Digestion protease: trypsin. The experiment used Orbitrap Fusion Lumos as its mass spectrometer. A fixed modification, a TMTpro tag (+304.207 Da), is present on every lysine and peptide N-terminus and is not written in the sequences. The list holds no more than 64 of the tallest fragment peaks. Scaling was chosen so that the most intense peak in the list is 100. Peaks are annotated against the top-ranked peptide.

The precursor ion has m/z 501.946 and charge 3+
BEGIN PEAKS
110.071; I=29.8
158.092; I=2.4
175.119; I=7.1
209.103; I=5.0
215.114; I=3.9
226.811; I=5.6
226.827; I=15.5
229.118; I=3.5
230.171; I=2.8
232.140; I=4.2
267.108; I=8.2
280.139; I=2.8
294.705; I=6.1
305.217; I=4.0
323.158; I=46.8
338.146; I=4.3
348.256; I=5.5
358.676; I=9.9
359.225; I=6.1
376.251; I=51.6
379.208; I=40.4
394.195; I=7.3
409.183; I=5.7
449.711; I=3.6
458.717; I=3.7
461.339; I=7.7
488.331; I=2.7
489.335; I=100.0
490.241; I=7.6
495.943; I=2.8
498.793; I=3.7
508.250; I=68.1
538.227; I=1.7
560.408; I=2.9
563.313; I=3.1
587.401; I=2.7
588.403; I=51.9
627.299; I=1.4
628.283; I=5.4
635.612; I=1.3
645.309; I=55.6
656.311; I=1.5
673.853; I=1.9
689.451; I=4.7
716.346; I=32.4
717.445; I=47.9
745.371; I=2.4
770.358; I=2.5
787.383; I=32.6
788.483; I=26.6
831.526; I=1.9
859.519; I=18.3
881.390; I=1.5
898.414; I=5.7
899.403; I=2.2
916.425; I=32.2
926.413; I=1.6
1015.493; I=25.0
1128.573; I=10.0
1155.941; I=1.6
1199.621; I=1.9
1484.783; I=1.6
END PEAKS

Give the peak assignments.
| m/z | ion |
|---|---|
| 175.119 | y_1 |
| 232.140 | y_2 |
| 379.208 | y_3 |
| 508.250 | y_4 |
| 645.309 | y_5 |
| 323.158 | y_5^2 |
| 716.346 | y_6 |
| 358.676 | y_6^2 |
| 787.383 | y_7 |
| 394.195 | y_7^2 |
| 916.425 | y_8 |
| 458.717 | y_8^2 |
| 1015.493 | y_9 |
| 1128.573 | y_10 |
| 376.251 | b_1 |
| 489.335 | b_2 |
| 588.403 | b_3 |
| 717.445 | b_4 |
| 788.483 | b_5 |
| 859.519 | b_6 |
| 498.793 | b_7^2 |
| 563.313 | b_8^2 |
| 158.092 | y_1-NH3 |
| 215.114 | y_2-NH3 |
| 490.241 | y_4-H2O |
| 627.299 | y_5-H2O |
| 628.283 | y_5-NH3 |
| 770.358 | y_7-NH3 |
| 898.414 | y_8-H2O |
| 899.403 | y_8-NH3 |
| 449.711 | y_8-H2O^2 |
| 348.256 | a_1 |
| 461.339 | a_2 |
| 560.408 | a_3 |
| 689.451 | a_4 |
| 831.526 | a_6 |
| 495.943 | p-H2O^3 |
| 209.103 | int(AH) |
| 229.118 | int(VE) |
| 267.108 | int(HE) |
| 280.139 | int(AAH) |
| 338.146 | int(AHE) |
| 409.183 | int(EAAH) |
| 110.071 | Imm-H |

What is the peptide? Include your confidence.
AIVEAAHEFGR
Est. probability: 0.99

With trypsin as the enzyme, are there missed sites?
None.

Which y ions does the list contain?
y1, y2, y3, y4, y5, y6, y7, y8, y9 and y10.